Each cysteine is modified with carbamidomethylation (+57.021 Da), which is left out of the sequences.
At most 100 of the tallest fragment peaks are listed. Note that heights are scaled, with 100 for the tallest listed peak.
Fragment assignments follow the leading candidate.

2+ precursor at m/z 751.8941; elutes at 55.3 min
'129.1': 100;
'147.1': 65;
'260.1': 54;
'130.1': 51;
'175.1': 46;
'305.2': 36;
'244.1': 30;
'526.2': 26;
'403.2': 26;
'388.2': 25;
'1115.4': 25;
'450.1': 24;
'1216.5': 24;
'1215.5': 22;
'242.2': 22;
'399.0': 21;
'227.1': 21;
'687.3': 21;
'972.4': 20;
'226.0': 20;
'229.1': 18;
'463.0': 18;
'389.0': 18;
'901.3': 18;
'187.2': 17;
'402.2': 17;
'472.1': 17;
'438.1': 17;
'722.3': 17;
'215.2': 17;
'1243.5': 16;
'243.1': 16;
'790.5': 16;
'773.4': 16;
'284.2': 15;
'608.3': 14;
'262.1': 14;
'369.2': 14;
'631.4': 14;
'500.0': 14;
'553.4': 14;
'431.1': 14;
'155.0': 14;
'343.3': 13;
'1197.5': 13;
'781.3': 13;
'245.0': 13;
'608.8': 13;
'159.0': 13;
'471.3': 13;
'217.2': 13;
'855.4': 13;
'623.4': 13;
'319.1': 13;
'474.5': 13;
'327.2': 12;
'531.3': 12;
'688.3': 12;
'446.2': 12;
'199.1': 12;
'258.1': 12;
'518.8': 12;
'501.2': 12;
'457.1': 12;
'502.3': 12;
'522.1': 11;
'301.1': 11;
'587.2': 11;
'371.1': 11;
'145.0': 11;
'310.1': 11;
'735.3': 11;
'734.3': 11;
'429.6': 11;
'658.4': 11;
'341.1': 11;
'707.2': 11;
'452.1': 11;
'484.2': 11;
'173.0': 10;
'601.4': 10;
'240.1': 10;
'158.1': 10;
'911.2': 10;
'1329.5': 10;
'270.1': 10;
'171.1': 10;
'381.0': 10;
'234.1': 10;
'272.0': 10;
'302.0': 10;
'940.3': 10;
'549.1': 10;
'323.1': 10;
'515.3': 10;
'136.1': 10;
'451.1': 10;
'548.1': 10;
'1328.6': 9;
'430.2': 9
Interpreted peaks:
- 147.1: y1
- 388.2: y4
- 145.0: b2
- 658.4: b6
- 773.4: b7
- 901.3: b8
- 1115.4: b10
- 129.1: y1-18
- 484.2: b5-18
- 242.2: y2-18 or b3-18
- 260.1: y2 or b3
- 371.1: b4-18 or y4-17
- 1243.5: b12 or y11
What it could be:
- GSDELRDKVN[+0.9840]GALK - 0.90
Modifications: deamidation on N10 | Molecular formula: C62H107N19O24 | Calculated monoisotopic mass: 1501.7736 Da | Precursor error: +0.0 ppm | Share of listed intensity explained: 23%

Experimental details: The origin of the sample is Escherichia coli. The sample: material: cells. The protease here was trypsin. Acquisition was done on Orbitrap Fusion Lumos. Fragment masses are of low resolution, good to about 0.5 m/z.